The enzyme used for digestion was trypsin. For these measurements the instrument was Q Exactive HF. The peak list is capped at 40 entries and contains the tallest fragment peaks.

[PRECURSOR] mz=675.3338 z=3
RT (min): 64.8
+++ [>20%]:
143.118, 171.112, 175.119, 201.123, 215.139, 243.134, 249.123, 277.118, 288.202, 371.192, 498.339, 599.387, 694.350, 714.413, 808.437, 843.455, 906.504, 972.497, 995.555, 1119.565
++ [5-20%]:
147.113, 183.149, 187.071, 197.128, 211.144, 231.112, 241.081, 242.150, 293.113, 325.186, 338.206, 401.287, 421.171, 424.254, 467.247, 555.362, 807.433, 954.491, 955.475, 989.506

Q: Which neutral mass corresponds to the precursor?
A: 2022.980 Da, the result of (m/z minus 1.00728) times 3.

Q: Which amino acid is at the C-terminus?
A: That is arginine (R).

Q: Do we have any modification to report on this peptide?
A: No reportable modification.

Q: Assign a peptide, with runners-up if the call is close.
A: EILEQYEFEEDTPIIR (confidence 0.99)

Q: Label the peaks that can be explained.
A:
y1 175.119
int(PI-28) 183.149
int(PI) 211.144
a2 215.139
b2 243.134
int(EF-28) 249.123
int(EF) 277.118
y2 288.202
int(YE) 293.113
b3-18 338.206
int(LEQ) 371.192
y3 401.287
int(EQY) 421.171
b4-18 467.247
y4 498.339
y5 599.387
y6 714.413
y7 843.455
y8-18 954.491
y8-17 955.475
y8 972.497
y9 1119.565

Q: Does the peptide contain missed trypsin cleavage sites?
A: None.